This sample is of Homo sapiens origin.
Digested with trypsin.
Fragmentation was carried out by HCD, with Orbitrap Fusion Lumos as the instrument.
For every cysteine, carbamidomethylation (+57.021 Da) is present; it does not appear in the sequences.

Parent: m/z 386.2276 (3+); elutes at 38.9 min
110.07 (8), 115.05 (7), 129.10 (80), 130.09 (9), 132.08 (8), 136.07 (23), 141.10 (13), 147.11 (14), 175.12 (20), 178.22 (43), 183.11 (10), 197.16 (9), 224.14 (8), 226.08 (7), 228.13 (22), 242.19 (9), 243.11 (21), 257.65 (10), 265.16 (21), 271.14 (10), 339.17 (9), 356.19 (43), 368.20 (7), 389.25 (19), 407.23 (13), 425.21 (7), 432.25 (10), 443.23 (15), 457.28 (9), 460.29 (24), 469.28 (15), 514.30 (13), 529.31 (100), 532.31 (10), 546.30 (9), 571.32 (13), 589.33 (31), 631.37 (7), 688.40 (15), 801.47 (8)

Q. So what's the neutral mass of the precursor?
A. Evaluating 3 × (m/z − 1.00728) gives 1155.661 Da.

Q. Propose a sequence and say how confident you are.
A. LNQLVEAK(+114.04)K, probability 99%

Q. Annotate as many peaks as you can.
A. 147.11 -> y1+; 389.25 -> y2+; 460.29 -> y3+; 589.33 -> y4+; 688.40 -> y5+; 228.13 -> b2+; 356.19 -> b3+; 469.28 -> b4+; 129.10 -> y1-H2O+; 130.09 -> y1-NH3+; 571.32 -> y4-H2O+; 339.17 -> b3-NH3+; 425.21 -> EAK(+114.04)-H2O internal; 443.23 -> EAK(+114.04) internal